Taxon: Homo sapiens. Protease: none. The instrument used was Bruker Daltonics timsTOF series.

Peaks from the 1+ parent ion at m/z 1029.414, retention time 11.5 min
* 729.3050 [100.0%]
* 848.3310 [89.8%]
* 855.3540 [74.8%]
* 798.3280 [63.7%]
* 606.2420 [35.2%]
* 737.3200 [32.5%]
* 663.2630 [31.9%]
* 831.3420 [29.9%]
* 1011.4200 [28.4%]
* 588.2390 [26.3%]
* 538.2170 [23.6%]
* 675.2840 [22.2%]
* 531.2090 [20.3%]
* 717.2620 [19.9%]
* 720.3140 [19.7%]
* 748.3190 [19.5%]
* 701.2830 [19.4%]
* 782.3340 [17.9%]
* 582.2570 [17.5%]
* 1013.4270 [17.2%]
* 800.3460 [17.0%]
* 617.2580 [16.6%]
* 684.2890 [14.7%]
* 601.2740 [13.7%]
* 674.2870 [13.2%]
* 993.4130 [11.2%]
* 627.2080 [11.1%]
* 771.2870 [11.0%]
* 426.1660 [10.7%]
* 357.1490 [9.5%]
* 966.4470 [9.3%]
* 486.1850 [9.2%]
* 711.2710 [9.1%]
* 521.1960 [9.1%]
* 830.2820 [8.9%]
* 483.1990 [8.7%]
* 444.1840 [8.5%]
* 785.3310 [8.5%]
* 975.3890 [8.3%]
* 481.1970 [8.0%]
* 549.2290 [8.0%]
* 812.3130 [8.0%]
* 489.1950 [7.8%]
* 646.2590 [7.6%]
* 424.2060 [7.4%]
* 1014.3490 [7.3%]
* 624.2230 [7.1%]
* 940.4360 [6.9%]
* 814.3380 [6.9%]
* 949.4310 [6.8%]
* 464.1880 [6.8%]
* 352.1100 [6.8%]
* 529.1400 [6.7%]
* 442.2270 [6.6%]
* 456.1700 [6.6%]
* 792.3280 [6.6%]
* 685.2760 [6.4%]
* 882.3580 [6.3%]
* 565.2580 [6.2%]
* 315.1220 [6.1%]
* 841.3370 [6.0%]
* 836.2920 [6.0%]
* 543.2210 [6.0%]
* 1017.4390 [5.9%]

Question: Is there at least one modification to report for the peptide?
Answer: Nope.

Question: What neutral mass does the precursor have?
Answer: The m/z less the proton mass (1.00728), all multiplied by 1, is 1028.407 Da.

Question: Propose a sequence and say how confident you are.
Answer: SSGPYGGGGQY, 0.99

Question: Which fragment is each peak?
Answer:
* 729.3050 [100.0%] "none"
* 848.3310 [89.8%] "b10"
* 855.3540 [74.8%] "y9"
* 798.3280 [63.7%] "y8"
* 606.2420 [35.2%] "b7"
* 737.3200 [32.5%] "none"
* 663.2630 [31.9%] "b8"
* 831.3420 [29.9%] "none"
* 1011.4200 [28.4%] "p-H2O"
* 588.2390 [26.3%] "b7-H2O"
* 538.2170 [23.6%] "y6"
* 675.2840 [22.2%] "none"
* 531.2090 [20.3%] "b6-H2O"
* 717.2620 [19.9%] "none"
* 720.3140 [19.7%] "none"
* 748.3190 [19.5%] "none"
* 701.2830 [19.4%] "y7"
* 782.3340 [17.9%] "none"
* 582.2570 [17.5%] "none"
* 1013.4270 [17.2%] "none"
* 800.3460 [17.0%] "none"
* 617.2580 [16.6%] "none"
* 684.2890 [14.7%] "none"
* 601.2740 [13.7%] "none"
* 674.2870 [13.2%] "none"
* 993.4130 [11.2%] "none"
* 627.2080 [11.1%] "none"
* 771.2870 [11.0%] "none"
* 426.1660 [10.7%] "none"
* 357.1490 [9.5%] "none"
* 966.4470 [9.3%] "none"
* 486.1850 [9.2%] "none"
* 711.2710 [9.1%] "none"
* 521.1960 [9.1%] "y6-NH3"
* 830.2820 [8.9%] "none"
* 483.1990 [8.7%] "none"
* 444.1840 [8.5%] "none"
* 785.3310 [8.5%] "none"
* 975.3890 [8.3%] "none"
* 481.1970 [8.0%] "y5"
* 549.2290 [8.0%] "b6"
* 812.3130 [8.0%] "none"
* 489.1950 [7.8%] "PYGGGG internal"
* 646.2590 [7.6%] "none"
* 424.2060 [7.4%] "none"
* 1014.3490 [7.3%] "none"
* 624.2230 [7.1%] "none"
* 940.4360 [6.9%] "none"
* 814.3380 [6.9%] "none"
* 949.4310 [6.8%] "none"
* 464.1880 [6.8%] "none"
* 352.1100 [6.8%] "none"
* 529.1400 [6.7%] "none"
* 442.2270 [6.6%] "none"
* 456.1700 [6.6%] "none"
* 792.3280 [6.6%] "none"
* 685.2760 [6.4%] "none"
* 882.3580 [6.3%] "none"
* 565.2580 [6.2%] "none"
* 315.1220 [6.1%] "none"
* 841.3370 [6.0%] "none"
* 836.2920 [6.0%] "none"
* 543.2210 [6.0%] "none"
* 1017.4390 [5.9%] "none"

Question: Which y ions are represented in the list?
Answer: y5, y6, y7, y8 and y9.

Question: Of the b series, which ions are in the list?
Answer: b6, b7, b8 and b10.

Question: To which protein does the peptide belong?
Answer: Heterogeneous nuclear ribonucleoprotein A1 (HNRNPA1, P09651), residues 337 to 347 (shared; other genes: 1).

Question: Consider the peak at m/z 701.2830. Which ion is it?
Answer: m/z 701.2830 is identified as y7, representing the last 7 residues (YGGGGQY), charge 1+.